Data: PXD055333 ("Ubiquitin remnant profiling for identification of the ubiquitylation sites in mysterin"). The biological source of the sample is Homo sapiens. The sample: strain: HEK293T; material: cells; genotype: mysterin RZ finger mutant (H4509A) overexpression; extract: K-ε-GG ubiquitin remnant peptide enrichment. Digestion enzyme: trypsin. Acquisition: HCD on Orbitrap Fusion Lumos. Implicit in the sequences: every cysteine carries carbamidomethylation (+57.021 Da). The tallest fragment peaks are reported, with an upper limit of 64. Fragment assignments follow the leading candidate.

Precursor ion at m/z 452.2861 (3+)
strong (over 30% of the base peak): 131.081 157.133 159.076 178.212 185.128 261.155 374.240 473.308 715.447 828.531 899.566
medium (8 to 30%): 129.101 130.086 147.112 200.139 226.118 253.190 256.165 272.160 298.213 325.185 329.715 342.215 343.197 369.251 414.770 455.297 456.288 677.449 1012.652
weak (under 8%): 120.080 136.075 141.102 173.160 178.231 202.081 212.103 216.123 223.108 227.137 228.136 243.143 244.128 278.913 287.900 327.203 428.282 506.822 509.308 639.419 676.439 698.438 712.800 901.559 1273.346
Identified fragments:
147.112 → y1+
261.155 → y2+
131.081 → y2++
374.240 → y3+
473.308 → y4+
715.447 → y5+
828.531 → y6+
414.770 → y6++
899.566 → y7+
1012.652 → y8+
506.822 → y8++
159.076 → b2+
272.160 → b3+
343.197 → b4+
456.288 → b5+
129.101 → y1-H2O+
130.086 → y1-NH3+
243.143 → y2-H2O+
244.128 → y2-NH3+
455.297 → y4-H2O+
325.185 → b4-H2O+
509.308 → b6-H2O+
157.133 → AL-CO internal
185.128 → AL internal
200.139 → LN-CO internal
228.136 → LN internal
256.165 → ALA internal
298.213 → LAL internal
327.203 → VLN internal
342.215 → K(+114.04)V internal
369.251 → ALAL internal
Possible identities:
1. SALALAIK(+114.04)VLNK (99%)
PTMs: a diglycine remnant of ubiquitin on K8
Formula: C61H111N17O17
Calculated mass: 1353.8344 Da
Precursor error: +1.5 ppm
Matched intensity: 80%
Backbone bonds with an ion: 10 of 11
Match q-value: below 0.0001
Precursor neutral mass: 1353.836 Da
Order not fixed by the main ion series: S1-A2